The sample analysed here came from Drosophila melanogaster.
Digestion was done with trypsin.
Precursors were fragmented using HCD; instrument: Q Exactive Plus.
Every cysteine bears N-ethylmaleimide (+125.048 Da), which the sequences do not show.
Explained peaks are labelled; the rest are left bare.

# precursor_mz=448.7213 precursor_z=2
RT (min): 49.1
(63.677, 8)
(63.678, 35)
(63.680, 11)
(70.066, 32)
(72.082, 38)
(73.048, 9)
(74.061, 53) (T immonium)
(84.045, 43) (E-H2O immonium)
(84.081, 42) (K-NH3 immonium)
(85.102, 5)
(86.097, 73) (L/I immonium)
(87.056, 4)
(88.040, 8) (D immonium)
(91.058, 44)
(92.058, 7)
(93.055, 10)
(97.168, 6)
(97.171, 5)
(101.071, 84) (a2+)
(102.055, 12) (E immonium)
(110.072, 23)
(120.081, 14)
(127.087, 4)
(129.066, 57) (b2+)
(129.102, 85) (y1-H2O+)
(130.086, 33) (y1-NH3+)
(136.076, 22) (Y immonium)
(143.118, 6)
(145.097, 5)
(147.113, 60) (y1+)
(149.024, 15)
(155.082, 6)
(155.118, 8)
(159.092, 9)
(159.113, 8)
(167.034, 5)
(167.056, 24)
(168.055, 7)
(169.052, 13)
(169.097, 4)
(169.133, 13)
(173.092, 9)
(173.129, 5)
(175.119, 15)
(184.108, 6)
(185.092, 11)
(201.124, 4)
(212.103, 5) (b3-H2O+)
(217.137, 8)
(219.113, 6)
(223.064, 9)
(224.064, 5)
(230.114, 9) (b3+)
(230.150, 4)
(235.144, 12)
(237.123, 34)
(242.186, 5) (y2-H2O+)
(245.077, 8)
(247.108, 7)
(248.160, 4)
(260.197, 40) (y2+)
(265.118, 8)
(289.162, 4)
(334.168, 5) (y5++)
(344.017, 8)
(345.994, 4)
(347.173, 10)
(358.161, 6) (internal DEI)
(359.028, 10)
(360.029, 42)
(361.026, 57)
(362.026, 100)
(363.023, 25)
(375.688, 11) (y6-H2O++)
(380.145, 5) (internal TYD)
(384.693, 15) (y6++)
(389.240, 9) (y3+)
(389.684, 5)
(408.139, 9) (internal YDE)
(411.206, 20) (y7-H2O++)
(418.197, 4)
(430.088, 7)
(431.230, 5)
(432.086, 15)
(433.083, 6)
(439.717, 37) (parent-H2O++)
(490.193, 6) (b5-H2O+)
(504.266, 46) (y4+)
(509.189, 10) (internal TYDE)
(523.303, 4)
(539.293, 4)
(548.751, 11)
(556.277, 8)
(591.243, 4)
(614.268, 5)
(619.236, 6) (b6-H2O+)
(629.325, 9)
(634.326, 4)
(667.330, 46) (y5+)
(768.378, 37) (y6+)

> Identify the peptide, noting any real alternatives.
GATYDEIK
Match probability: 0.99
Runners-up: none close

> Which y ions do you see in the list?
y1, y2, y3, y4, y5 and y6.

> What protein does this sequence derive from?
Glyceraldehyde-3-phosphate dehydrogenase 1 (Gapdh1, P07486), residues 249 to 256.